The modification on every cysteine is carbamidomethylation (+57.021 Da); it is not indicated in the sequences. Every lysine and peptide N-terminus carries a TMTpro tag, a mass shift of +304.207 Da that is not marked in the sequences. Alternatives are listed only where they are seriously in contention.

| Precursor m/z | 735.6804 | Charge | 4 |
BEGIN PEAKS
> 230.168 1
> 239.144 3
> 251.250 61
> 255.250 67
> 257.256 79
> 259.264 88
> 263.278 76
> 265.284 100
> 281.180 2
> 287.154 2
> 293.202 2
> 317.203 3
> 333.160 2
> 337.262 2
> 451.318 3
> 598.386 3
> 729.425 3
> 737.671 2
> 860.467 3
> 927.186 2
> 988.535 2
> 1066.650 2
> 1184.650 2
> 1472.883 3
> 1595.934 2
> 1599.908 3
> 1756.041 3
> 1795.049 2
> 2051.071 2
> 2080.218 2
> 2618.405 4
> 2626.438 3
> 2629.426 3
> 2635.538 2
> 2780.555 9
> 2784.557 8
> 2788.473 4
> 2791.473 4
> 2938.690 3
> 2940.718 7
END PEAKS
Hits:
* VNKDEEKPVQMMFK - high
Molecular formula: C107[13C]28H223N23[15N]8O35S2; Matched intensity: 4%; Bonds covered: 6 of 13; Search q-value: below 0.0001; From protein: Serpin B6 (LOC100760352, A0A8C2M7B0); Observed mass: 2938.692 Da
Explained peaks: y3 729.425; y2 598.386; y4 860.467; y1 451.318; y8-NH3 1599.908; b7 1756.041; y7 1184.650; b10 2080.218; y5 988.535

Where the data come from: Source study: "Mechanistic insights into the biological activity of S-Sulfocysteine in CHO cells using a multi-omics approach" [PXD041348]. In terms of species, the sample is from Cricetulus griseus. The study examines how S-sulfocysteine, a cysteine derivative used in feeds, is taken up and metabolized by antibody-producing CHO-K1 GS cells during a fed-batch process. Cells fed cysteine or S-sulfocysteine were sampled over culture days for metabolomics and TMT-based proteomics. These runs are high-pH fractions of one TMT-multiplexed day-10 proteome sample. The sample: run type: fraction series; strain: CHO-K1 GS; material: cells; extract: tryptic peptides, high pH reversed-phase fraction; fraction: fraction 4. Digestion enzyme: trypsin. Acquired on timsTOF Pro.